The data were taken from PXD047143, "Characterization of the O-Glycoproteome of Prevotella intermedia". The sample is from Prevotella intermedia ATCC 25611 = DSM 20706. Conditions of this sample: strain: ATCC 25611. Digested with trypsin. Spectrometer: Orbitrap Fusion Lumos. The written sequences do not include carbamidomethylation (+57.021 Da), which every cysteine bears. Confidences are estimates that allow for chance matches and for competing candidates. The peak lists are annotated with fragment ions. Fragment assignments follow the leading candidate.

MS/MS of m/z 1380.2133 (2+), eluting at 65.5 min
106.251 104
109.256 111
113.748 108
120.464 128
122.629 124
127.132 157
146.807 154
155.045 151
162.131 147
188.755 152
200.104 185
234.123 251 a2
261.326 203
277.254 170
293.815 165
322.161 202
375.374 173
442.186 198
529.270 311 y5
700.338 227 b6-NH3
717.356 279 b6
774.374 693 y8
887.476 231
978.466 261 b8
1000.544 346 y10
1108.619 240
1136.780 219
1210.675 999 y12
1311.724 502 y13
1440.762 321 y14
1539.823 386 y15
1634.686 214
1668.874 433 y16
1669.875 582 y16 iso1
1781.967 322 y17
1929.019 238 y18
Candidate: NFLDNLNFIEVETPILIGSTPEGAR
Estimated confidence: highly likely, 90%
Competing matches: n/a
Modified residues: none
Mass error: -2.1 ppm
Matched intensity: 64%
Cleavages seen: 11 of 24
Source protein: Aspartate--tRNA ligase (aspS, A0A2D3NFK7)
Organism: Prevotella intermedia
Precursor neutral mass: 2758.412 Da